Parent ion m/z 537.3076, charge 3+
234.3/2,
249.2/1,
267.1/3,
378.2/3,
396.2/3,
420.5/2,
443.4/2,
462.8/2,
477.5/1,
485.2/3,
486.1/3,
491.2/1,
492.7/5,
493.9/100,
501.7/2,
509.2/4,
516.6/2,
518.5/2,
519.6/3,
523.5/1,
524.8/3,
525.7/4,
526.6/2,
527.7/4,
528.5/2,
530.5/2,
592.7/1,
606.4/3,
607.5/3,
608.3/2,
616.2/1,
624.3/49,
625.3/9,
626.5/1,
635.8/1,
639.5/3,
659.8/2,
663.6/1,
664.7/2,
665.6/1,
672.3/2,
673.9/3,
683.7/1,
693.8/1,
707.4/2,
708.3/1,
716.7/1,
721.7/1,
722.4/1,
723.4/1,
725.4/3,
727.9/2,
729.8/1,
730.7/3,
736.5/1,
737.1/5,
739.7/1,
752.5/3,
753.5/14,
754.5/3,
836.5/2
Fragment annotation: 639.5 y5, 753.5 y6, 493.9 y8++, 737.1 y12++, 267.1 b2, 396.2 b3, 725.4 b6, 673.9 b11++, 730.7 b12++, 378.2 b3-H2O, 707.4 b6-H2O, 624.3 b5 or b10++, 708.3 b6-H2O 13C, 754.5 y6 13C
Sequence: HEEIDTK(+4)NLYVIK(+4), 99%
Mods: a SILAC label on K7 and a SILAC label on K13
Monoisotopic mass: 1608.8963 Da
Precursor mass error: +2.9 ppm
Share of listed intensity explained: 66%
Bond coverage: 9 of 12
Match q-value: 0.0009
Observed mass: 1608.901 Da
Residues the ladder does not order: I4-D5, L9-V11

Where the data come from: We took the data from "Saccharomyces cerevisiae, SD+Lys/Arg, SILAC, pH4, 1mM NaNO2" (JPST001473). The sample derives from Saccharomyces cerevisiae. Sample details: material: whole cells; medium: SD medium pH 4.0 with arginine and lysine; time: 1 h; extract: SDS-PAGE gel slice, trypsin digest; silac mix: light untreated control and heavy 1 mM NaNO2. Proteins were proteolysed with trypsin. Spectra were recorded on LTQ Orbitrap using CID fragmentation. Low-resolution MS/MS; allow 0.5 m/z on fragment masses.